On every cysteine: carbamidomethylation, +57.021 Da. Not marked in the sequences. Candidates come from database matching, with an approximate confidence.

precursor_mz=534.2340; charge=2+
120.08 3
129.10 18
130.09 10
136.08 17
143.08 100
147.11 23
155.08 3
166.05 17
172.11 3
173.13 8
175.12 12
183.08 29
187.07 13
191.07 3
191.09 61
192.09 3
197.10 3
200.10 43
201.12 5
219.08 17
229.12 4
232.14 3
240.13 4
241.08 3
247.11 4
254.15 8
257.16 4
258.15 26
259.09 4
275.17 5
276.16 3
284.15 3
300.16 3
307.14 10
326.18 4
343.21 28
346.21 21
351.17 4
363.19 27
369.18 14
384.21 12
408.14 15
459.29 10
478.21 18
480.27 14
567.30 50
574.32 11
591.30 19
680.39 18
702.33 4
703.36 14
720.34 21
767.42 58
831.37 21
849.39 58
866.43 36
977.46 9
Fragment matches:
147.11,y1 +K
276.16,y2 +E
363.19,y3 +S
478.21,y4 +D
591.30,y5 +L
720.34,y6 +E
849.39,y7 +E
219.08,b2 +SM
129.10,y1-H2O
130.09,y1-NH3
258.15,y2-H2O
702.33,y6-H2O
831.37,y7-H2O
191.09,a2
192.09,a2 iso1
Plausible peptides:
- SMEELDSEK (prob. 0.99)
Chemical formula: C42H70N10O20S
Precursor mass error: +4.3 ppm
Matched intensity: 34%
Backbone bonds with an ion: 7 of 8
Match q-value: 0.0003
Neutral mass: 1066.453 Da
Residues whose order the peaks leave open: S1-M2

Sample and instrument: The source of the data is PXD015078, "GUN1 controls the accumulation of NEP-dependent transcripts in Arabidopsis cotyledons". The sample originates from Arabidopsis thaliana. Recorded for this sample: strain: Col-0; genotype: wild type; material: seedlings (cotyledons); treatment: none (no lincomycin); time: 6 days after sowing; extract: soluble protein fraction. Protein cleavage by trypsin. These spectra were measured on Q Exactive.